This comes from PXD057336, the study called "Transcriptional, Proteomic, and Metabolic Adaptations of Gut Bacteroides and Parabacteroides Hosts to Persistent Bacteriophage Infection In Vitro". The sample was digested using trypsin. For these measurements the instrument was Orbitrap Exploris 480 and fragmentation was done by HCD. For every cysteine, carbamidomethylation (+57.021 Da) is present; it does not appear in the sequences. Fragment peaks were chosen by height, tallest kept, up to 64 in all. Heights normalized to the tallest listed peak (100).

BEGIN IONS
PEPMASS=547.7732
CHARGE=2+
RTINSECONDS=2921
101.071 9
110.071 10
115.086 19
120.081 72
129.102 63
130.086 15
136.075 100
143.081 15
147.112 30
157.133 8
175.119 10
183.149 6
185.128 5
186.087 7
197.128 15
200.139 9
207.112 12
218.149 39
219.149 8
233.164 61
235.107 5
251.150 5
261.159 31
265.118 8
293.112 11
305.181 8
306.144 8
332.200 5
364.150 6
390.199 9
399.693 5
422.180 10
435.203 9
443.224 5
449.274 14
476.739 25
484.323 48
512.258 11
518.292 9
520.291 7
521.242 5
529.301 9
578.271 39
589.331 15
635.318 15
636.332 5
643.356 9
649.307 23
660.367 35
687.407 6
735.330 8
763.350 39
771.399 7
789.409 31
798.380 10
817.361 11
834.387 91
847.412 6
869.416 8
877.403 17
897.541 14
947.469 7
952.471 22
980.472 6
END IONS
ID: FLANAGVCSR
How sure: 0.99
Next best: none
PTMs: only the fixed ones; Elemental formula: C46H75N15O14S; Monoisotopic mass: 1093.5339 Da; Precursor error: -1.8 ppm; Share of listed intensity explained: 33%; Bonds covered: 7 of 9; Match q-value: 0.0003; Precursor neutral mass: 1093.532 Da; Residues the ladder does not order: G6-V7, C8-S9
Peak annotations:
- Imm-F, 120.081
- y1, 175.119
- a2, 233.164
- b2, 261.159
- b3, 332.200
- y3, 422.180
- y5, 578.271
- y6, 649.307
- y7, 763.350
- y8-NH3, 817.361
- y8, 834.387
- y9, 947.469